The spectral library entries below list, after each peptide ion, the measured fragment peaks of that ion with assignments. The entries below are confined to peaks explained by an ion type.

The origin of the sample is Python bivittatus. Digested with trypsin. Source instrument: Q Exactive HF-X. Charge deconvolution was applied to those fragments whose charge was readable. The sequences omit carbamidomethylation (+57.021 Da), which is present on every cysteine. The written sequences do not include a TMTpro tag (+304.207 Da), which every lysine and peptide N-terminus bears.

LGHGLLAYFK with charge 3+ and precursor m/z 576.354
110.07 / 175 imm(H)
120.08 / 85 imm(F)
136.08 / 64 imm(Y)
305.21 / 56 whole tag
418.30 / 42 b1
451.32 / 232 y1
475.32 / 122 b2
584.38 / 115 a3
598.39 / 193 y2
612.38 / 334 b3
641.41 / 75 a4
669.40 / 999 b4
754.49 / 279 a5
761.45 / 157 y3
764.47 / 22 b5-H2O
782.48 / 438 b5
832.49 / 123 y4
867.57 / 40 a6
895.57 / 149 b6
945.57 / 45 y5
966.60 / 62 b7
Estimated probability: 0.99

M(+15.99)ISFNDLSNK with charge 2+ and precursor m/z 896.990
120.08 / 443 imm(F)
305.21 / 885 whole tag
451.32 / 869 y1
452.25 / 449 b1
501.34 / 355 b2-CH4SO
565.36 / 455 y2
652.40 / 703 y3
765.48 / 771 y4
880.51 / 293 y5
964.51 / 999 b6-CH4SO
994.55 / 297 y6
1028.50 / 341 b6
1077.59 / 313 b7-CH4SO
1228.65 / 454 y8
Estimated probability: 0.99

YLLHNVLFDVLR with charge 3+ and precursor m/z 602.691
110.07 / 999 imm(H)
120.08 / 30 imm(F)
158.09 / 27 y1-NH3
175.12 / 191 y1
186.12 / 40 int NV-CO
214.12 / 32 int NV
252.11 / 89 int HN
271.18 / 48 y2-NH3
288.20 / 26 y2
376.19 / 46 int LFD
387.27 / 249 y3
440.28 / 38 a1
468.28 / 264 b1
475.25 / 34 int VLFD
502.30 / 66 y4
553.37 / 39 a2
581.36 / 504 b2
649.37 / 226 y5
666.45 / 76 a3
694.45 / 751 b3
762.45 / 390 y6
803.51 / 45 a4
831.50 / 316 b4
861.52 / 271 y7
917.55 / 46 a5
945.55 / 428 b5
958.54 / 73 y8-NH3
975.56 / 448 y8
1016.62 / 42 a6
1044.62 / 81 b6
1095.59 / 46 y9-NH3
1112.62 / 192 y9
1225.70 / 42 y10
1338.79 / 26 y11
1419.79 / 33 b9
1806.06 / 28 p
Estimated probability: 0.99

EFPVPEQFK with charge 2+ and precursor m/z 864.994
120.08 / 663 imm(F)
305.21 / 573 whole tag
406.26 / 150 a1
434.26 / 675 b1
451.32 / 999 y1
553.33 / 135 a2
581.33 / 388 b2
598.39 / 158 y2
678.38 / 114 b3
726.45 / 114 y3
749.45 / 194 a4
777.45 / 399 b4
952.54 / 736 y5
1148.66 / 171 y7
Estimated probability: 0.99

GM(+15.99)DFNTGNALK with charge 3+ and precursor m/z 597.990
120.08 / 519 imm(F)
216.10 / 64 int NT
305.21 / 250 whole tag
362.24 / 120 b1
451.32 / 999 y1
509.27 / 105 b2
560.30 / 244 b3-CH4SO
564.40 / 481 y2
624.30 / 590 b3
635.44 / 140 y3
707.37 / 91 b4-CH4SO
743.37 / 89 a4
749.48 / 60 y4
771.37 / 179 b4
806.51 / 61 y5
821.41 / 96 b5-CH4SO
885.41 / 135 b5
968.45 / 100 b6-H2O
986.46 / 88 b6
1164.56 / 75 b9-CH4SO
1228.56 / 61 b9
Estimated probability: 0.99